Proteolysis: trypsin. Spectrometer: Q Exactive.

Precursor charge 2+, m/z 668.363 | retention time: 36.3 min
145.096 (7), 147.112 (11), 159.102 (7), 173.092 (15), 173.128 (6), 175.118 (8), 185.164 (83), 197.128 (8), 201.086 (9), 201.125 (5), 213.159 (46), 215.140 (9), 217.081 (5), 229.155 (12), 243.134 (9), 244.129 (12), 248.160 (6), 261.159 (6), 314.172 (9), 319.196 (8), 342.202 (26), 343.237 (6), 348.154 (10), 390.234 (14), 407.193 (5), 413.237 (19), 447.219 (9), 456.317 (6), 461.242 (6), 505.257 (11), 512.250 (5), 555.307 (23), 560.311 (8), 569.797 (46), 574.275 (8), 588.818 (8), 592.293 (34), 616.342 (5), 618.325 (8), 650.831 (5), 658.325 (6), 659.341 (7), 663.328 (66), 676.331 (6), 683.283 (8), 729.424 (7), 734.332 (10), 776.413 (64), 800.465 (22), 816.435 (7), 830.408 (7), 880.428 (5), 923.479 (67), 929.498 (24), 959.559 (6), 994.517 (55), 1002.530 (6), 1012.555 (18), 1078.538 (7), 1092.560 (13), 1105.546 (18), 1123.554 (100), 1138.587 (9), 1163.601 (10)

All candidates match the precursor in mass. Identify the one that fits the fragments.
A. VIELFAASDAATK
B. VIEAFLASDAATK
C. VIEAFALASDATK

VIEAFLASDAATK, candidate B.

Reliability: 0.99
Annotated peaks: 147.112: y1 +K, 248.160: y2 +T, 319.196: y3 +A, 390.234: y4 +A, 505.257: y5 +D, 592.293: y6 +S, 663.328: y7 +A, 776.413: y8 +L, 923.479: y9 +F, 994.517: y10 +A, 1123.554: y11 +E, 213.159: b2 +VI, 342.202: b3 +E, 413.237: b4 +A, 560.311: b5 +F, 574.275: y6-H2O, 1105.546: y11-H2O, 185.164: a2, 145.096: AT-CO internal, 173.092: AT internal, 201.086: EA internal, 215.140: IE-CO internal, 243.134: IE internal, 244.129: AAT internal, 261.159: FL internal, 314.172: IEA internal, 348.154: EAF internal